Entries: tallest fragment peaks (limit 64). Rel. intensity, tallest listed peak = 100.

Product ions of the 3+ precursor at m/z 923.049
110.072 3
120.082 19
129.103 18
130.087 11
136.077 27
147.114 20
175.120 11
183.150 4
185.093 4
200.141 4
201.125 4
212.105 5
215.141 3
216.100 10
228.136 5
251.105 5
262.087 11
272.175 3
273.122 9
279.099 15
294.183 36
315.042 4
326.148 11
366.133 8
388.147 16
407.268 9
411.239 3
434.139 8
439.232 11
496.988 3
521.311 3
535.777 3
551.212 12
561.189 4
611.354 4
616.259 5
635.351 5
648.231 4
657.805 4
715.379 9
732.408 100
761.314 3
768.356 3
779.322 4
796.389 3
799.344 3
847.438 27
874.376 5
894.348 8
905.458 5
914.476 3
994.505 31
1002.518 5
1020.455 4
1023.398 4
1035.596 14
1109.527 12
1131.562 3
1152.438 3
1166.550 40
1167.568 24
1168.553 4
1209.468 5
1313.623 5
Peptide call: YDSGQDLDEEGM[Oxidation]NMGDFDPNNIFK, probability 0.50 or YDSGQDLDEEGMNM[Oxidation]GDFDPNNIFK, probability 0.45
The peaks do not settle the modification site.
Source protein: DnaJ homolog subfamily C member 7 (DNAJC7, Q99615)
Fragment annotation for the first candidate: 732.41 = y6 | 1166.55 = y10 | 294.18 = y2 | 994.51 = y8 | 136.08 = imm. Y | 847.44 = y7 | 147.11 = y1 | 120.08 = imm. F | 129.10 = y1-H2O | 388.15 = int(DSGQ) | 279.10 = b2 | 551.21 = b5 | 1109.53 = y9 | 439.23 = int(PNNI) | 326.15 = int(PNN) | 130.09 = y1-NH3 | 262.09 = int(M[Oxidation]N) | 273.12 = int(SGQ) | 407.27 = y3 | 715.38 = y6-NH3 | 894.35 = b8 | 366.13 = b3 | 212.11 = int(PN) | 1209.47 = b11 | 251.11 = a2 | 635.35 = y5 | 228.14 = int(NI) | 648.23 = b6-H2O | 200.14 = int(NI-CO) | 1023.40 = b9 | 779.32 = b7 | 1152.44 = b10 | 761.31 = b7-H2O | 799.34 = y14-H2O++ | 521.31 = y4

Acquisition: The sample under study is from Homo sapiens. Proteolytic enzyme: trypsin. Spectra were acquired by HCD fragmentation.